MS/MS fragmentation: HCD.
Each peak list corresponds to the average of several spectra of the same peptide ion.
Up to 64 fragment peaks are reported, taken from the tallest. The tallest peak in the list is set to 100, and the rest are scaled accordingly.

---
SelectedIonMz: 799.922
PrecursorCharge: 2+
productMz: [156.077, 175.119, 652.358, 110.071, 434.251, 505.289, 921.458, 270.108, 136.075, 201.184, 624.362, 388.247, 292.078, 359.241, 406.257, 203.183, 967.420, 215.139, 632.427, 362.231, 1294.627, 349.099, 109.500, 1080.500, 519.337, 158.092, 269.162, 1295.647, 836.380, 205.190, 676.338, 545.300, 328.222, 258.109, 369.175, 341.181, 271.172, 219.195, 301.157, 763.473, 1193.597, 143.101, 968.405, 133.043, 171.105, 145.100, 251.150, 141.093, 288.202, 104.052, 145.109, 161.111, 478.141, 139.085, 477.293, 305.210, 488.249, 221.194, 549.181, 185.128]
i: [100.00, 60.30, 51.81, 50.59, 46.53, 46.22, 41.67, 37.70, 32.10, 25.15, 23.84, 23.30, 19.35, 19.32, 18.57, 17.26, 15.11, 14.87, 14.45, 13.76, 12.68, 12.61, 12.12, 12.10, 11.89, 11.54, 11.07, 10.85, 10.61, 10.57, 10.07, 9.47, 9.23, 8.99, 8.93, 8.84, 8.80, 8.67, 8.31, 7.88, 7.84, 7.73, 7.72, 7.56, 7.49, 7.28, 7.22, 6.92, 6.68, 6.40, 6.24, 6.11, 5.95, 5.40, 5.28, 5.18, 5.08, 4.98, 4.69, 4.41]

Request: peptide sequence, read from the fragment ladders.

The precursor at m/z 799.922, charge 2+, has a neutral mass of 1597.829 Da.

Take water plus a proton (19.018) as the start and read the y series from the C-terminus:
y1 175.119: +156.101 = R
y2 288.202: +113.083 = L/I
y3 359.241: +71.039 = A
y5 545.300: +186.059 = a gap that could be A + D, or E + G
y6 676.338: +131.038 = M
y? 836.380: +160.042 = a gap that could be C + G
y? 967.420: +131.040 = M
y? 1080.500: +113.080 = L/I
y? 1193.597: +113.097 = L/I
Delta (MH+ - last y): 405.24 = T with the terminal +304.21

b-ion series, N-terminus onward, starting at 1.007 (a proton):
b1 406.257: +405.250 = T with the terminal +304.21
b2 519.337: +113.080 = L/I
b3 632.427: +113.090 = L/I
b4 763.473: +131.046 = M

These steps get as far as (itraq8)-TLLM<gap 160.042>M<gap 186.059>ALR, leaving the gaps open. Any L could be I.

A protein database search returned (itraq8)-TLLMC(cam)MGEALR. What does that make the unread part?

160.042 Da is C(cam), whose residues add up to 160.031.
186.059 Da is GE, whose residues add up to 186.064.
Its calculated mass is 1597.830 Da, and the precursor gives 1597.829.

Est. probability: 0.99
Peaks accounted for: 104.052: immonium M | 133.043: immonium C(cam) | 158.092: y1-NH3 | 175.119: y1 | 258.109: int. GEA | 271.172: y2-NH3 | 288.202: y2 | 305.210: whole tag | 349.099: int. C(cam)MG | 359.241: y3 | 406.257: b1 | 478.141: int. C(cam)MGE | 519.337: b2 | 545.300: y5 | 632.427: b3 | 676.338: y6 | 763.473: b4 | 836.380: y7 | 967.420: y8 | 1080.500: y9 | 1193.597: y10